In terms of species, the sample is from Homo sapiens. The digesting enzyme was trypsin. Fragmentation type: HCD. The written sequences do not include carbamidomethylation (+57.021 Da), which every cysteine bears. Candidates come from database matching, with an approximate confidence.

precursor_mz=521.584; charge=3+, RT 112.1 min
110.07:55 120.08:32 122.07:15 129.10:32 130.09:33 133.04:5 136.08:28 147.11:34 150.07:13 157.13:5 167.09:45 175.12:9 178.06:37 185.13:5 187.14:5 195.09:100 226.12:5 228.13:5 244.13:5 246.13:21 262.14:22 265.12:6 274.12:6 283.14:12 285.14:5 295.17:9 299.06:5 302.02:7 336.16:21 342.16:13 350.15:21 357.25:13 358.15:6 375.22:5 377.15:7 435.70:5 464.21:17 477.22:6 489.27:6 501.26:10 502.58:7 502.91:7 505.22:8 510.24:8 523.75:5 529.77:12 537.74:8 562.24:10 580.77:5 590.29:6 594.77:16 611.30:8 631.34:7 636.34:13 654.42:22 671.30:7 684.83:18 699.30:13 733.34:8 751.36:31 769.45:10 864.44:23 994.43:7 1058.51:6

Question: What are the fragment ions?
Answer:
147.11	y1 +K
262.14	y2 +D
375.22	y3 +L
489.27	y4 +N
636.34	y5 +F
751.36	y6 +D
864.44	y7 +L
501.26	y8++ +H
529.77	y9++ +G
611.30	y10++ +Y
684.83	y11++ +F
502.58	y12+++ +H
195.09	b2 +GH
342.16	b3 +F
505.22	b4 +Y
562.24	b5 +G
699.30	b6 +H
350.15	b6++
464.21	b8++ +LD
537.74	b9++ +F
594.77	b10++ +N
129.10	y1-H2O
130.09	y1-NH3
244.13	y2-H2O
167.09	a2
477.22	a4
671.30	a6
228.13	int(NL)
285.14	int(HF)
358.15	int(YGH)
377.15	int(DFN)
110.07	imm. H
120.08	imm. F
136.08	imm. Y
502.91	y12+++ M+1

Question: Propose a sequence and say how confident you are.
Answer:
* GHFYGHLDFNLDK [99%]